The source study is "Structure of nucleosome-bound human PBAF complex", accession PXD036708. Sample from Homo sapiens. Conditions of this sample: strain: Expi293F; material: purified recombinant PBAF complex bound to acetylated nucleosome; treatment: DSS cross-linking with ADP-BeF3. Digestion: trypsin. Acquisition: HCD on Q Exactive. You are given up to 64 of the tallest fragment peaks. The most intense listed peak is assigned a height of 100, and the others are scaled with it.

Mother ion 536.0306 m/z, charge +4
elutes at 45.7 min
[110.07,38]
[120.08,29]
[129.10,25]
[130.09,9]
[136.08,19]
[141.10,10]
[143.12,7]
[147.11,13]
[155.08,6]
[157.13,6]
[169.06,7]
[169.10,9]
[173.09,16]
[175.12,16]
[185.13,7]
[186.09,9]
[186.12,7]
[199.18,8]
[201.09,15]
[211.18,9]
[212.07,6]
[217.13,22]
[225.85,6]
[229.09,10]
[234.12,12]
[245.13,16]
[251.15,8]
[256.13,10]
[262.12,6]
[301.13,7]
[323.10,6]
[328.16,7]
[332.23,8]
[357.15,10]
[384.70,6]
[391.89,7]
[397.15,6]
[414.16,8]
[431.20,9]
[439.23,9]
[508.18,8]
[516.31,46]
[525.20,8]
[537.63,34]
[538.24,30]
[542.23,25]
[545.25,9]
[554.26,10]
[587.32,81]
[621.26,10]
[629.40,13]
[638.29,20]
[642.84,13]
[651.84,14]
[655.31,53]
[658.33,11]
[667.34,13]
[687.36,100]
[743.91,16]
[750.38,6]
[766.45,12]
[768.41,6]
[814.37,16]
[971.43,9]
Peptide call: NNQGQLIAEPFYHLPSK(cam)K, probable
Modifications: carbamidomethylation on K17; Formula: C97H149N27O28; Error: -6.2 ppm; Bond coverage: 12 of 17; Order not fixed by the main ion series: G4-Q5, P10-Y12, P15-S16
Ions assigned:
- 110.07: imm(H)
- 120.08: imm(F)
- 129.10: y1-H2O
- 130.09: y1-NH3
- 136.08: imm(Y)
- 147.11: y1
- 157.13: internal-IA-CO
- 173.09: internal-AE-CO
- 185.13: internal-IA
- 186.09: internal-QG
- 201.09: internal-AE
- 212.07: b2-NH3
- 217.13: internal-PF-CO
- 229.09: b2
- 245.13: internal-PF
- 251.15: internal-HL
- 301.13: internal-YH
- 332.23: y2
- 357.15: b3
- 391.89: y9+++
- 397.15: b4-NH3
- 516.31: y4
- 525.20: b5-NH3
- 542.23: b5
- 545.25: internal-PFYH
- 587.32: y9++
- 629.40: y5
- 638.29: b6-NH3
- 642.84: y10-H2O++
- 651.84: y10++
- 655.31: b6
- 658.33: internal-PFYHL
- 687.36: y11++
- 743.91: y12++
- 750.38: b7-H2O
- 766.45: y6
- 768.41: b7